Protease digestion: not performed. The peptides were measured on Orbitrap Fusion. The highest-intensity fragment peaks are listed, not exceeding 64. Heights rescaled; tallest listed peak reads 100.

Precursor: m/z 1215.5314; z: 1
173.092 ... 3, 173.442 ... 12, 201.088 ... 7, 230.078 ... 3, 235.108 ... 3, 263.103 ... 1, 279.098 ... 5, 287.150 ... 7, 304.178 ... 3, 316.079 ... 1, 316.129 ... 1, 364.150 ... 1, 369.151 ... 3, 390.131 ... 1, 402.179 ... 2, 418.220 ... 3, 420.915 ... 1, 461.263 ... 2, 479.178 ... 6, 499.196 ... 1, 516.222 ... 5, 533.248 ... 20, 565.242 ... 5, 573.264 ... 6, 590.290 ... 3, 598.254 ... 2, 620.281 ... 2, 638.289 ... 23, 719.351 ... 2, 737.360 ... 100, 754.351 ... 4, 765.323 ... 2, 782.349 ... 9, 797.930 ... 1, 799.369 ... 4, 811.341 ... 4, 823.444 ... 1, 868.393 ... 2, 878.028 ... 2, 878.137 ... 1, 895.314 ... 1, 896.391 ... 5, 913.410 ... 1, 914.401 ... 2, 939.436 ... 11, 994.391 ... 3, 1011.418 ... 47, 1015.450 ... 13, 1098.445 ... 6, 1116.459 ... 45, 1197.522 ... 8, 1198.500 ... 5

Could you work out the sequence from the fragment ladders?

The neutral mass calculated from the precursor m/z 1215.5314 and charge 1+ is 1214.524 Da.

The y series goes from the C-terminus, and its starting value is water plus a proton (19.018):
y(n) 590.290: +571.272 = an open gap
y(n) 737.360: +147.070 = F
y(n) 1015.450: +278.090 = a gap, perhaps D + Y, or F + M, or M + M(+15.99)
From the last y ion to the whole peptide (MH+): 200.08 = a gap, perhaps A + E, or C + P

b series read N-terminus first; origin at a proton (1.007):
b2 201.088: +200.081 = a gap, perhaps A + E, or C + P
b3 364.150: +163.062 = Y
b4 479.178: +115.028 = D
b6 782.349: +303.171 = a gap, perhaps F + R
b7 896.391: +114.042 = N
b8 1011.418: +115.027 = D
b9 1098.445: +87.027 = S
Remainder from the last b ion to MH+ minus water: 99.08 = V

Joining the ladders at b 782.349 and y 590.290: 156.10 = R

So far the sequence reads (200.081 Da)YDFRNDSV, with masses in place of the unread parts.

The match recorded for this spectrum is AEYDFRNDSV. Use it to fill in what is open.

- AE: calculated 200.080, observed 200.081
Peptide mass: 1214.520 Da (calculated).

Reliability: very strong, 99%
Peak labels: a2 = 173.092; b2 = 201.088; int ND = 230.078; int DF-CO = 235.108; int DF = 263.103; int YD = 279.098; int FR = 304.178; b3 = 364.150; int FRN = 418.220; b4 = 479.178; int DFRN = 533.248; y5-NH3 = 573.264; y5 = 590.290; y6-H2O = 719.351; y6 = 737.360; a6 = 754.351; b6-NH3 = 765.323; b6 = 782.349; a7 = 868.393; b7 = 896.391; b8-NH3 = 994.391; b8 = 1011.418; y8 = 1015.450; b9 = 1098.445; prec-H2O = 1197.522; prec-NH3 = 1198.500